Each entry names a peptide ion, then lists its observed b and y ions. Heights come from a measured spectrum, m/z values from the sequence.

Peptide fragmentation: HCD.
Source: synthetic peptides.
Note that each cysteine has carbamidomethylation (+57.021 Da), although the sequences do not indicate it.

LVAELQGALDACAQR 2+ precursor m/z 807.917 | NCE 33
1) peak_mz: 175.119; i: 8; ann: y1
2) peak_mz: 213.160; i: 40; ann: b2
3) peak_mz: 284.197; i: 23; ann: b3
4) peak_mz: 303.178; i: 3; ann: y2
5) peak_mz: 374.215; i: 7; ann: y3
6) peak_mz: 413.239; i: 27; ann: b4
7) peak_mz: 481.230; i: 2; ann: y9^2
8) peak_mz: 526.324; i: 5; ann: b5
9) peak_mz: 534.245; i: 9; ann: y4
10) peak_mz: 605.282; i: 52; ann: y5
11) peak_mz: 654.382; i: 2; ann: b6
12) peak_mz: 720.309; i: 29; ann: y6
13) peak_mz: 782.441; i: 1; ann: b8
14) peak_mz: 833.393; i: 29; ann: y7
15) peak_mz: 904.431; i: 18; ann: y8
16) peak_mz: 961.452; i: 100; ann: y9
17) peak_mz: 1089.511; i: 49; ann: y10
18) peak_mz: 1202.595; i: 27; ann: y11
19) peak_mz: 1331.637; i: 8; ann: y12
20) peak_mz: 1402.674; i: 12; ann: y13

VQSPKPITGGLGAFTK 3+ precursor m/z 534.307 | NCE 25
1) peak_mz: 228.134; i: 31; ann: b2
2) peak_mz: 248.160; i: 2; ann: y2
3) peak_mz: 315.166; i: 6; ann: b3
4) peak_mz: 318.689; i: 2; ann: y6^2
5) peak_mz: 375.711; i: 1; ann: y8^2
6) peak_mz: 395.229; i: 1; ann: y3
7) peak_mz: 426.235; i: 3; ann: y9^2
8) peak_mz: 466.266; i: 1; ann: y4
9) peak_mz: 483.274; i: 2; ann: b10^2
10) peak_mz: 523.287; i: 15; ann: y5
11) peak_mz: 531.303; i: 3; ann: y11^2
12) peak_mz: 595.351; i: 12; ann: y12^2
13) peak_mz: 636.372; i: 2; ann: y6
14) peak_mz: 643.877; i: 15; ann: y13^2
15) peak_mz: 687.393; i: 100; ann: y14^2
16) peak_mz: 693.393; i: 5; ann: y7
17) peak_mz: 750.414; i: 11; ann: y8
18) peak_mz: 751.422; i: 14; ann: y15^2
19) peak_mz: 851.462; i: 6; ann: y9
20) peak_mz: 965.541; i: 3; ann: b10
21) peak_mz: 1061.599; i: 10; ann: y11

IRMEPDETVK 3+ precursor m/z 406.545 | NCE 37
1) peak_mz: 147.113; i: 84; ann: y1
2) peak_mz: 201.120; i: 10; ann: b3^2
3) peak_mz: 246.181; i: 33; ann: y2
4) peak_mz: 270.192; i: 100; ann: b2
5) peak_mz: 344.679; i: 10; ann: y6^2
6) peak_mz: 347.229; i: 21; ann: y3
7) peak_mz: 401.233; i: 36; ann: b3
8) peak_mz: 476.271; i: 19; ann: y4
9) peak_mz: 530.276; i: 66; ann: b4
10) peak_mz: 591.298; i: 27; ann: y5
11) peak_mz: 688.351; i: 16; ann: y6
12) peak_mz: 742.355; i: 11; ann: b6

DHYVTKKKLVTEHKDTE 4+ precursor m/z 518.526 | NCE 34
1) peak_mz: 148.060; i: 44; ann: y1
2) peak_mz: 249.108; i: 11; ann: y2
3) peak_mz: 253.093; i: 100; ann: b2
4) peak_mz: 315.148; i: 22; ann: y5^2
5) peak_mz: 404.908; i: 6; ann: b10^3
6) peak_mz: 416.156; i: 28; ann: b3
7) peak_mz: 430.193; i: 8; ann: y7^2
8) peak_mz: 436.735; i: 8; ann: b7^2
9) peak_mz: 438.591; i: 6; ann: b11^3
10) peak_mz: 443.245; i: 11; ann: y11^3
11) peak_mz: 479.727; i: 6; ann: y8^2
12) peak_mz: 481.605; i: 8; ann: b12^3
13) peak_mz: 485.944; i: 3; ann: y12^3
14) peak_mz: 492.230; i: 14; ann: y4
15) peak_mz: 500.782; i: 8; ann: b8^2
16) peak_mz: 515.225; i: 11; ann: b4
17) peak_mz: 519.626; i: 8; ann: y13^3
18) peak_mz: 527.291; i: 8; ann: b13^3
19) peak_mz: 536.269; i: 8; ann: y9^2
20) peak_mz: 552.649; i: 11; ann: y14^3
21) peak_mz: 557.324; i: 6; ann: b9^2
22) peak_mz: 569.990; i: 6; ann: b14^3
23) peak_mz: 600.317; i: 17; ann: y10^2
24) peak_mz: 606.859; i: 6; ann: b10^2
25) peak_mz: 607.004; i: 42; ann: y15^3
26) peak_mz: 608.332; i: 11; ann: b15^3
27) peak_mz: 616.273; i: 6; ann: b5
28) peak_mz: 629.289; i: 17; ann: y5
29) peak_mz: 642.014; i: 11; ann: b16^3
30) peak_mz: 664.364; i: 11; ann: y11^2
31) peak_mz: 758.332; i: 6; ann: y6
32) peak_mz: 778.936; i: 8; ann: y13^2
33) peak_mz: 859.379; i: 6; ann: y7

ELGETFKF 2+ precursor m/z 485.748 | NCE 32
1) peak_mz: 166.086; i: 66; ann: y1
2) peak_mz: 243.134; i: 11; ann: b2
3) peak_mz: 294.181; i: 100; ann: y2
4) peak_mz: 300.155; i: 6; ann: b3
5) peak_mz: 441.250; i: 28; ann: y3
6) peak_mz: 542.297; i: 55; ann: y4
7) peak_mz: 671.340; i: 10; ann: y5
8) peak_mz: 728.361; i: 86; ann: y6
9) peak_mz: 841.445; i: 6; ann: y7

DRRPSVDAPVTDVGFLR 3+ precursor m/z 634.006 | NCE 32
1) peak_mz: 175.119; i: 8; ann: y1
2) peak_mz: 356.198; i: 11; ann: b6^2
3) peak_mz: 413.712; i: 100; ann: b7^2
4) peak_mz: 449.230; i: 11; ann: b8^2
5) peak_mz: 492.293; i: 5; ann: y4
6) peak_mz: 497.757; i: 3; ann: b9^2
7) peak_mz: 502.282; i: 5; ann: y9^2
8) peak_mz: 547.291; i: 5; ann: b10^2
9) peak_mz: 591.361; i: 24; ann: y5
10) peak_mz: 597.815; i: 5; ann: b11^2
11) peak_mz: 655.328; i: 29; ann: b12^2
12) peak_mz: 706.388; i: 5; ann: y6
13) peak_mz: 733.373; i: 8; ann: b14^2
14) peak_mz: 806.908; i: 5; ann: b15^2
15) peak_mz: 807.436; i: 16; ann: y7
16) peak_mz: 906.504; i: 5; ann: y8
17) peak_mz: 1003.557; i: 13; ann: y9
18) peak_mz: 1074.594; i: 24; ann: y10

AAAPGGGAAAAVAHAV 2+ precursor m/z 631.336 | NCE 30
1) peak_mz: 143.081; i: 8; ann: b2
2) peak_mz: 189.123; i: 1; ann: y2
3) peak_mz: 214.119; i: 5; ann: b3
4) peak_mz: 326.182; i: 5; ann: y3
5) peak_mz: 397.219; i: 5; ann: y4
6) peak_mz: 425.214; i: 1; ann: b6
7) peak_mz: 482.236; i: 4; ann: b7
8) peak_mz: 496.288; i: 3; ann: y5
9) peak_mz: 524.780; i: 100; ann: y13^2
10) peak_mz: 553.273; i: 4; ann: b8
11) peak_mz: 560.299; i: 17; ann: y14^2
12) peak_mz: 567.325; i: 4; ann: y6
13) peak_mz: 624.310; i: 1; ann: b9
14) peak_mz: 638.362; i: 5; ann: y7
15) peak_mz: 709.399; i: 5; ann: y8
16) peak_mz: 780.436; i: 2; ann: y9
17) peak_mz: 837.458; i: 2; ann: y10
18) peak_mz: 894.479; i: 3; ann: y11
19) peak_mz: 951.501; i: 7; ann: y12
20) peak_mz: 1048.553; i: 9; ann: y13